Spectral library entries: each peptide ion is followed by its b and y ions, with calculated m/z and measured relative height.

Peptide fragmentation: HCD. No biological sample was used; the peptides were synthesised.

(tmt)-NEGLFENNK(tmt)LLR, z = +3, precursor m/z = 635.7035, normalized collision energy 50
175.119  7900 y1
288.203  1100 y2
344.213  4600 b1
401.287  900 y3
473.256  5000 b2
493.819  100 y6++
530.277  10000 b3
643.361  5698 b4
758.545  200 y4
790.430  1700 b5
872.588  100 y5
919.472  800 b6
986.631  300 y6
1033.515  500 b7
1115.673  200 y7
1147.558  500 b8
1262.742  200 y8
1432.847  100 y10

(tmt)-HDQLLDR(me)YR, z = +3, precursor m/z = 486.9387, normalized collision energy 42
175.119  6401 y1
184.118  2400 b1++
241.632  1801 b2++
254.653  4900 y3++
305.661  4600 b3++
312.167  500 y4++
338.182  2300 y2
362.203  400 b4++
367.229  4099 b1
368.709  500 y5++
425.251  200 y6++
482.256  10000 b2
489.280  3201 y7++
508.299  1100 y3
546.793  900 y8++
610.315  4900 b3
623.326  500 y4
723.399  1200 b4
951.510  500 b6

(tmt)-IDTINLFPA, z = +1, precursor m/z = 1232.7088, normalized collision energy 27
343.254  200 b1
458.281  900 b2
559.329  600 b3
672.413  1700 b4
786.456  2000 b5
899.540  5400 b6
1046.608  10000 b7
1143.661  200 b8

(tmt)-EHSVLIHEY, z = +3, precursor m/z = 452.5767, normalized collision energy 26
182.081  3401 y1
248.639  6499 b2++
292.156  8999 b3++
311.124  500 y2
337.679  500 y5++
341.690  4299 b4++
359.213  3799 b1
398.232  10000 b5++
448.183  6699 y3
454.774  2700 b6++
496.272  7300 b2
523.303  4600 b7++
561.267  3501 y4
583.304  3701 b3
587.825  2200 b8++
674.351  8599 y5
682.372  2300 b4
773.419  2700 y6
795.456  5698 b5
860.451  1600 y7
908.540  8701 b6

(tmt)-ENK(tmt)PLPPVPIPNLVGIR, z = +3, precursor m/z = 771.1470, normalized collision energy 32
175.119  250 y1
384.740  500 y7++
415.760  1500 b3++
464.287  500 b4++
520.829  10000 b5++
569.355  2000 b6++
617.882  500 b7++
636.395  3999 y12++
667.416  5249 b8++
768.473  1750 y7
772.484  1000 b10++
830.514  250 b3
978.609  4250 y9
1040.651  1750 b5
1077.678  1000 y10
1174.731  1250 y11
1271.783  2250 y12
1333.824  250 b8

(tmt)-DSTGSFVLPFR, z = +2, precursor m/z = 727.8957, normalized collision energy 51
175.119  7500 y1
322.187  600 y2
345.197  5801 b1
419.240  2600 y3
432.229  2500 b2
532.324  600 y4
533.277  2200 b3
590.298  5601 b4
677.330  10000 b5
824.399  2300 b6
922.515  200 y8
923.467  400 b7
1110.594  200 y10

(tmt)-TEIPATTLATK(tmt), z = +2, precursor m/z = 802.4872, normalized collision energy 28
331.218  1538 b1
376.276  2051 y1
432.274  513 y6++
460.260  8203 b2
477.323  2051 y2
516.319  256 y8++
548.361  1794 y3
573.345  10000 b3
661.445  513 y4
741.434  513 b5
762.492  513 y5
842.482  256 b6
863.540  513 y6
1031.630  4358 y8
1056.614  256 b8
1127.651  256 b9
1144.714  513 y9

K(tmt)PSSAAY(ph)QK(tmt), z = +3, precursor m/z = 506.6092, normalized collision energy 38
315.195  800 b4++
350.713  1500 b5++
376.276  10000 y1
386.232  1200 b6++
409.704  3401 y4++
455.318  3501 b2
504.334  8901 y2
507.747  900 b7++
629.382  1801 b4
700.419  2900 b5
747.364  6099 y3
771.456  900 b6
818.401  4299 y4

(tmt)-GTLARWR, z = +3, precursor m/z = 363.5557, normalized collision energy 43
175.119  8999 y1
259.153  200 y3++
287.192  6001 b1
294.672  500 y4++
351.214  1000 y5++
361.198  4399 y2
364.734  200 b5++
388.239  10000 b2
401.738  400 y6++
501.323  2300 b3
517.299  200 y3
588.336  400 y4

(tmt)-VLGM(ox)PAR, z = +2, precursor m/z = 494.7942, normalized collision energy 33
175.119  10000 y1
246.156  400 y2
329.239  5200 b1
343.209  1400 y3
442.323  2000 b2
499.344  3501 b3
547.266  700 y5
646.380  4700 b4
660.350  1600 y6
814.469  1300 b6

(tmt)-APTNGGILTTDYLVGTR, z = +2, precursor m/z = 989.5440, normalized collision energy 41
175.119  5000 y1
276.167  300 y2
301.207  9302 b1
333.188  1400 y3
432.257  1200 y4
499.308  500 b3
545.341  900 y5
613.351  1000 b4
670.372  700 b5
708.404  10000 y6
727.394  3301 b6
823.431  600 y7
840.478  2800 b7
924.479  500 y8
953.562  900 b8
1025.526  1100 y9
1138.610  400 y10
1251.694  400 y11
1270.684  700 b11
1365.737  500 y13